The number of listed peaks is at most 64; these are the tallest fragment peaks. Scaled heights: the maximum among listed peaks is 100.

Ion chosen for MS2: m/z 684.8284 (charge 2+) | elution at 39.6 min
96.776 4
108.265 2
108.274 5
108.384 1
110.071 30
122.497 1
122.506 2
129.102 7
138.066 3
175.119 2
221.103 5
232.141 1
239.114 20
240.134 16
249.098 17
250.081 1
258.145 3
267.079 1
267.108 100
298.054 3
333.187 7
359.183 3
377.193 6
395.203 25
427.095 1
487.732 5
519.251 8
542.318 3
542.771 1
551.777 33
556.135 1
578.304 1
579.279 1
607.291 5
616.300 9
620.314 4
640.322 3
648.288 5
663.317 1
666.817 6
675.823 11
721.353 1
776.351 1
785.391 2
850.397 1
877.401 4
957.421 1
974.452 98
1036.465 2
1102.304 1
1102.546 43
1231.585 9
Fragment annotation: 175.119 [y1]; 232.141 [y2]; 333.187 [y3]; 519.251 [y5]; 648.288 [y6]; 776.351 [y7]; 877.401 [y8]; 974.452 [y9]; 487.732 [y9²⁺]; 1102.546 [y10]; 551.777 [y10²⁺]; 1231.585 [y11]; 616.300 [y11²⁺]; 267.108 [b2]; 395.203 [b3]; 721.353 [b6]; 850.397 [b7]; 1036.465 [b9]; 957.421 [y9-NH3]; 542.771 [y10-H2O²⁺]; 607.291 [y11-H2O²⁺]; 249.098 [b2-H2O]; 377.193 [b3-H2O]; 239.114 [a2]; 675.823 [precursor-H2O²⁺]; 240.134 [internal-EK-H2O]; 258.145 [internal-EK]; 110.071 [imm H]
Peptide matches: {"HEKPTQEGETGR": "99%"}
Modified residues: none; Formula: C55H89N19O22; Matched intensity: 88%; Cleavages seen: 10 of 11; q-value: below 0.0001

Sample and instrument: Proteolysis was carried out with trypsin. The fragmentation method was HCD, and the measurements were made on Q Exactive.